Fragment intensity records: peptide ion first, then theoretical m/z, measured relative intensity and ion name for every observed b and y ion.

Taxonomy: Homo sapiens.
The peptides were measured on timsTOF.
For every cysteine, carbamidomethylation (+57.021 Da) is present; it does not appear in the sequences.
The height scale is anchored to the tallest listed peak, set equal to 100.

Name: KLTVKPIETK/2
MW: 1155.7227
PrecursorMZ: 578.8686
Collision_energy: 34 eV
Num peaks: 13
242.186 61 b2
248.160 46 y2
377.203 22 y3
442.302 21 b4
570.397 42 b5
587.340 100 y5
715.435 32 y6
780.534 39 b7
814.503 39 y7
909.577 77 b8
915.551 79 y8
1010.624 26 b9
1028.635 68 y9

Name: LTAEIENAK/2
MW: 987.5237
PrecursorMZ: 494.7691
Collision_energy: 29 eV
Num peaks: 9
332.193 25 y3
415.219 27 b4
461.235 37 y4
574.320 100 y5
703.362 42 y6
771.388 42 b7
774.399 99 y7
842.425 51 b8
875.447 83 y8

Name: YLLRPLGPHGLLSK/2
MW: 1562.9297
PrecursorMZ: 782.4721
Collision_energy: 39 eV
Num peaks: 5
347.229 100 y3
517.334 31 y5
546.340 66 b4
654.393 99 y6
813.498 34 b7

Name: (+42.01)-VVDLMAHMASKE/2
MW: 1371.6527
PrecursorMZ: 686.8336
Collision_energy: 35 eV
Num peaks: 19
241.155 62 b2
276.155 69 y2
356.182 100 b3
363.187 55 y3
434.225 68 y4
469.266 66 b4
565.265 41 y5
671.343 45 b6
702.324 62 y6
773.361 57 y7
808.402 26 b7
904.402 51 y8
939.443 29 b8
1010.480 35 b9
1017.486 43 y9
1097.512 54 b10
1132.513 74 y10
1225.607 31 b11
1231.581 68 y11

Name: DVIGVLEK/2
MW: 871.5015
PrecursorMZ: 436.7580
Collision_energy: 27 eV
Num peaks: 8
276.155 43 y2
385.208 59 b4
389.239 50 y3
484.277 36 b5
488.308 50 y4
545.329 100 y5
658.413 60 y6
757.482 53 y7

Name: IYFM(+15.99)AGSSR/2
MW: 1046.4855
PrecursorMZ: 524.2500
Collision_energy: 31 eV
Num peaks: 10
262.151 47 y2
277.155 60 b2
349.183 27 y3
406.204 73 y4
424.223 32 b3
477.242 100 y5
571.258 11 b4
624.277 38 y6
771.345 42 y7
934.409 49 y8

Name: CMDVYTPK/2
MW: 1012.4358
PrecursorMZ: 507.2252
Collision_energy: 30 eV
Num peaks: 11
244.166 45 y2
292.078 54 b2
345.213 25 y3
407.105 64 b3
506.174 15 b4
508.277 59 y4
607.345 24 y5
669.237 12 b5
722.372 100 y6
770.285 31 b6
853.412 15 y7

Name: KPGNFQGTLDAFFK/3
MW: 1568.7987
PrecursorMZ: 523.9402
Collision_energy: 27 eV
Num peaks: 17
294.181 34 y2
365.188 58 b7++
370.703 32 y6++
397.219 52 b4
441.250 46 y3
512.287 66 y4
544.288 100 b5
627.314 57 y5
672.346 29 b6
712.354 70 b13++
729.368 50 b7
740.398 71 y6
830.416 35 b8
841.445 50 y7
898.467 99 y8
1276.632 52 b12
1344.658 16 y12

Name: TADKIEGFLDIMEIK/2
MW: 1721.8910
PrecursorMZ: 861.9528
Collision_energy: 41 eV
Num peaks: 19
260.197 44 y2
288.119 33 b3
389.239 28 y3
416.214 84 b4
520.280 36 y4
529.298 24 b5
633.364 54 y5
658.341 36 b6
748.391 14 y6
861.475 15 y7
862.430 100 b8
975.515 18 b9
1008.543 21 y8
1065.565 25 y9
1090.542 16 b10
1194.608 24 y10
1203.626 11 b11
1307.692 39 y11
1463.709 13 b13